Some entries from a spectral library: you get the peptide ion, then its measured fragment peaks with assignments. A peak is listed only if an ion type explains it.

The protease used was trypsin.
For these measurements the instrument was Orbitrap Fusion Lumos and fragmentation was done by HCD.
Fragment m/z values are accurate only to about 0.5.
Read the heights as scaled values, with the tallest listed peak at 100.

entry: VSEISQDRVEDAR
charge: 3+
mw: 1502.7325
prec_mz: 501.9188
mz_values: [159.1, 169.0, 175.1, 187.1, 246.2, 298.2, 373.3, 494.9, 538.5, 595.0, 659.5, 703.1]
intensity_values: [6, 2, 4, 6, 32, 4, 3, 3, 27, 24, 46, 100]
ion: ["a2+", "b2-H2O+", "y1+", "b2+", "y2+", "b3-H2O+", "y6++", "y8++", "y9++", "y10++", "y11++", "y12++"]
How sure: confident

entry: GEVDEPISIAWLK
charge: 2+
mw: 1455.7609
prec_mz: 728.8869
mz_values: [187.1, 258.1, 260.2, 286.2, 383.2, 401.2, 446.4, 447.4, 464.5, 517.4, 518.4, 530.2, 630.4, 717.5, 718.5, 830.6, 927.6, 928.6, 1038.6, 1056.6, 1057.6, 1171.7, 1172.7, 1270.7, 1271.8]
intensity_values: [48, 6, 10, 9, 6, 9, 20, 5, 16, 24, 6, 5, 9, 29, 12, 8, 100, 60, 5, 16, 10, 35, 27, 7, 6]
ion: ["b2+", "a3+", "y2+", "b3+", "b4-H2O+", "b4+", "y3+", "y3+ iso1", "y8++", "y4+", "y4+ iso1", "b5+", "y5+", "y6+", "y6+ iso1", "y7+", "y8+", "y8+ iso1", "y9-H2O+", "y9+", "y9+ iso1", "y10+", "y10+ iso1", "y11+", "y11+ iso1"]
How sure: confident

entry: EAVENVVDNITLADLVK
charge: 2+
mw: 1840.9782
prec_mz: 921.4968
mz_values: [201.0, 229.1, 282.1, 300.2, 359.3, 429.2, 474.3, 525.4, 526.2, 543.2, 545.3, 624.3, 642.3, 658.4, 741.3, 759.5, 872.6, 986.6, 1101.7, 1102.7, 1200.7, 1201.7, 1299.8, 1300.8, 1413.9, 1414.8, 1542.9, 1543.9]
intensity_values: [37, 12, 17, 17, 11, 15, 17, 13, 24, 16, 20, 27, 18, 17, 9, 31, 10, 20, 63, 26, 100, 53, 23, 10, 27, 13, 13, 11]
ion: ["b2+", "y2-NH3+", "b3-H2O+", "b3+", "y3+", "b4+", "y4+", "b5-H2O+", "b5-NH3+", "b5+", "y5+", "b6-H2O+", "b6+", "y6+", "b7+", "y7+", "y8+", "y9+", "y10+", "y10+ iso1", "y11+", "y11+ iso1", "y12+", "y12+ iso1", "y13+", "y13+ iso1", "y14+", "y14+ iso1"]
How sure: confident

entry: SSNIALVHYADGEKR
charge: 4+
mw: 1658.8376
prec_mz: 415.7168
mz_values: [157.2, 175.2, 237.2, 245.3, 303.2, 326.0, 488.5, 489.3, 538.0, 594.6, 604.4, 630.1, 675.4, 676.4, 686.6, 838.5, 839.4, 975.5, 976.5]
intensity_values: [14, 22, 11, 14, 23, 10, 100, 36, 43, 32, 14, 67, 39, 14, 9, 58, 29, 23, 12]
ion: ["y1-H2O+ or b2-H2O+", "y1+", "b5++", "y4++", "y2+", "y8+++", "y8++", "y4+", "y9++", "y10++", "y5+", "y11++", "y6+", "y6+ iso1", "y12++", "y7+", "y7+ iso1", "y8+", "y8+ iso1"]
How sure: confident

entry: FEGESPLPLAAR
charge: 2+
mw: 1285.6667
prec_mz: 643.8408
mz_values: [175.1, 249.2, 277.2, 300.2, 316.1, 317.2, 334.2, 369.3, 413.2, 463.3, 510.3, 527.4, 528.4, 737.5, 738.5, 824.6, 825.5, 953.6, 954.5, 1010.6, 1011.6, 1139.7]
intensity_values: [7, 48, 33, 6, 6, 6, 17, 7, 10, 6, 8, 44, 13, 95, 34, 66, 30, 13, 7, 100, 47, 9]
ion: ["y1+", "a2+", "b2+", "y3-NH3+", "b3-H2O+", "y3+", "b3+", "y7++", "y4-NH3+ or y8++", "b4+", "y5-NH3+", "y5+", "y5+ iso1", "y7+", "y7+ iso1", "y8+", "y8+ iso1", "y9+", "y9+ iso1", "y10+", "y10+ iso1", "y11+"]
How sure: confident